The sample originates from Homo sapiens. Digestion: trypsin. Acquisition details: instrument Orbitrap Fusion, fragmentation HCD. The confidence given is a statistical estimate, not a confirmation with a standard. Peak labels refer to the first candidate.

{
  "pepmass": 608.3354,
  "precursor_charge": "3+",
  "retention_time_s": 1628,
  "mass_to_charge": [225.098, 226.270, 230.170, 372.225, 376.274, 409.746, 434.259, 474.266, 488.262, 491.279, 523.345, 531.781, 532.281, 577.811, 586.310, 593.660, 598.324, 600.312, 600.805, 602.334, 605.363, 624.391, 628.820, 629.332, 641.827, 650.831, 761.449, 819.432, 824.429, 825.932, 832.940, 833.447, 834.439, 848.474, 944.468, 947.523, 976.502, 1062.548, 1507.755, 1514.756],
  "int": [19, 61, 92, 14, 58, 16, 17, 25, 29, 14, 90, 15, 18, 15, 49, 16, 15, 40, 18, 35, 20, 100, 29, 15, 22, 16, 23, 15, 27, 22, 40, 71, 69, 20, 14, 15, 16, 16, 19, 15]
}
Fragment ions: 376.274: y1; 523.345: y2; 624.391: y3; 761.449: y4; 848.474: y5; 434.259: b2; 491.279: b3; 488.262: b8²⁺; 1062.548: b9; 531.781: b9²⁺; 600.312: b10²⁺; 650.831: b11²⁺; 372.225: y4-H2O²⁺; 641.827: b11-H2O²⁺; 602.334: precursor-H2O³⁺; 225.098: internal SH; 230.170: intact tag; 532.281: b9²⁺ isotope
Peptide: (+229.16)-GFGR(+14.02)GGAESHTFK(+229.16) - 85%; anything else - 15%
Monoisotopic mass: 1821.9892 Da; Taxon: Homo sapiens; Residues whose order the peaks leave open: G1-F2, R4-E8